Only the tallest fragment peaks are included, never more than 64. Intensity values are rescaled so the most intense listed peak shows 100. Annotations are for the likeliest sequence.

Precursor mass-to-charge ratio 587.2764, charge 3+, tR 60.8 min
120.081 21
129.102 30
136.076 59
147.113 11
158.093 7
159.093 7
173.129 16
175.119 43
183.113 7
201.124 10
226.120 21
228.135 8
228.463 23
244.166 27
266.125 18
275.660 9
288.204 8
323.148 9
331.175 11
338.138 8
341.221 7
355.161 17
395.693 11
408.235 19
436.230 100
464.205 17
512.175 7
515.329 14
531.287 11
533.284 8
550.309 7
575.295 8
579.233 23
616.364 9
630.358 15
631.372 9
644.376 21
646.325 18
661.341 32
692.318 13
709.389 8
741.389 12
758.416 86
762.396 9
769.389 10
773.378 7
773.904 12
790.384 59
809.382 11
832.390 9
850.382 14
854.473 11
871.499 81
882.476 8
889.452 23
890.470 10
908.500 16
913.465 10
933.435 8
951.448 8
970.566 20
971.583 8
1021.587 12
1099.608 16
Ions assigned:
- 175.119: y1
- 464.205: y3
- 579.233: y4
- 692.318: y5
- 850.382: y7
- 951.448: y8
- 646.325: b6
- 809.382: b7
- 158.093: y1-NH3
- 832.390: y7-H2O
- 933.435: y8-H2O
- 136.076: immonium Y
- 159.093: immonium W
Match: KGTDIMYTGTLDCWR
Chance of being right: 0.99
Modified residues: none
Chemical formula: C76H118N20O24S2
Calculated monoisotopic mass: 1758.8069 Da
Bonds covered: 7 of 14
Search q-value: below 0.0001
Protein match: ADP/ATP translocase 2 (SLC25A5, P05141)
Stretches of unproven order: K1-M6, G9-T10, C13-W14
Probably co-isolated: HQGLPQEVLNENLLR (3+), giving b2 266.125, y2 288.204, b3 323.148, b4 436.230, y4 515.329, b5 533.284, b6 661.341, y6 758.416, b7 790.384, y7 871.499, b8 889.452, y8 970.566, y9 1099.608

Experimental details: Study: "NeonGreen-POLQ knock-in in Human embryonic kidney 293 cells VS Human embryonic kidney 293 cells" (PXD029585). Source organism: Homo sapiens. Conditions of this sample: strain: HEK-293T; material: nuclear extract; extract: mNeonGreen-Trap immunoprecipitation. Proteolysis: trypsin. The measurements used Orbitrap Exploris 480 as the mass spectrometer and HCD for fragmentation.